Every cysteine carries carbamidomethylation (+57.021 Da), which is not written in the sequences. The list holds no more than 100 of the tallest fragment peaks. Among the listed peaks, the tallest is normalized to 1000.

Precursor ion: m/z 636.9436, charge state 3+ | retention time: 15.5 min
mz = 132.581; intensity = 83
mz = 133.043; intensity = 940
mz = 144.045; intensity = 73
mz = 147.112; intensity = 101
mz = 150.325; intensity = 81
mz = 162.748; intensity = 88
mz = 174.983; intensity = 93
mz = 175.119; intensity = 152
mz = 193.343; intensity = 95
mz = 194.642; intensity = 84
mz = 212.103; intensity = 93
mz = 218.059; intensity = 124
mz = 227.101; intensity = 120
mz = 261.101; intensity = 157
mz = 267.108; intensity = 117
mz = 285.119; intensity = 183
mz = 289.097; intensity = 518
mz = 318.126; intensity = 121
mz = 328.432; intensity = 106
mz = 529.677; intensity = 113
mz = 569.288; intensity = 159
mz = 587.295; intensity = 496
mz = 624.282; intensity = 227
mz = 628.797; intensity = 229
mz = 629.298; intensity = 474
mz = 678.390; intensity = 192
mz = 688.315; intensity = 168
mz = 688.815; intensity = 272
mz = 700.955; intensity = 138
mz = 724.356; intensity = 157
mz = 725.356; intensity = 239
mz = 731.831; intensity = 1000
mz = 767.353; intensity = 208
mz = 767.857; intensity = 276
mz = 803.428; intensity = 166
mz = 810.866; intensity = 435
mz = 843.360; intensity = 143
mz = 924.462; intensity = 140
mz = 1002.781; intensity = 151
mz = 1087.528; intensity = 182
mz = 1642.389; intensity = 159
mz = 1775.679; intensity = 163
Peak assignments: 133.043 (Imm-C(cam)) | 147.112 (y1) | 218.059 (int. GC) | 261.101 (a3) | 289.097 (b3) | 569.288 (y5-H2O) | 587.295 (y5) | 624.282 (y10++) | 688.315 (y12++) | 688.815 (y12++ isotope) | 724.356 (y6) | 731.831 (y13++) | 767.353 (y14++) | 767.857 (y14++ isotope) | 810.866 (y15++) | 924.462 (y8) | 1087.528 (y9)
Top candidate: AGCSASGACYSLHHATMK (firm, 99%)
Modifications: only the fixed ones | Formula: C77H121N25O26S3 | Monoisotopic mass: 1907.8077 Da | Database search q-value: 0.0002 | Protein: C-type lectin domain family 14 member A (CLEC14A, Q86T13) | Organism: Homo sapiens

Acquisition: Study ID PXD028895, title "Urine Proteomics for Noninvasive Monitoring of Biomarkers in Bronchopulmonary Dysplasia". The sample analysed here came from Homo sapiens. Conditions of this sample: material: urine; time: within 72 hours of birth; extract: MStern Blotting tryptic digest. The digest was prepared with trypsin. Instrument used: Q Exactive. Fragmentation used: HCD.